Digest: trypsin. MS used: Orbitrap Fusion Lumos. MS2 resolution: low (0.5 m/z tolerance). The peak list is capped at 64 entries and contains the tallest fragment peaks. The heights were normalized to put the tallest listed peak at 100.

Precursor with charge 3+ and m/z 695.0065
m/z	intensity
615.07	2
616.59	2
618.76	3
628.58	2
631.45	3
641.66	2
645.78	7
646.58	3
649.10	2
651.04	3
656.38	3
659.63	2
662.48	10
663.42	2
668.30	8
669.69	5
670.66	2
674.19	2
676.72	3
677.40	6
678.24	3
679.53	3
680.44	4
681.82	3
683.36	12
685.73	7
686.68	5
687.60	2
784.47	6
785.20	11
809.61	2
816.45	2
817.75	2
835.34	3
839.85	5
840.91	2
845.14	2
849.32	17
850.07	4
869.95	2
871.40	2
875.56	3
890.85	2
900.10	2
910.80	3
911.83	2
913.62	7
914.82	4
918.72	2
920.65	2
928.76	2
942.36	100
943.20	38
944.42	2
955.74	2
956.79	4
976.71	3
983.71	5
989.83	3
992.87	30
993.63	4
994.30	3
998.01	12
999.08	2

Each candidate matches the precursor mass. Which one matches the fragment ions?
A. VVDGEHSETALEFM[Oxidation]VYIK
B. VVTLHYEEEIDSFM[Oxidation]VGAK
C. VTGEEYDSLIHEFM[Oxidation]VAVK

Choose C, VTGEEYDSLIHEFM[Oxidation]VAVK. Matched b and y ions stand at 5 for A, 6 for B and 11 for C.

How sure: very high
Interpreted peaks:
y14++: 849.32
y16++: 942.36
y17++: 992.87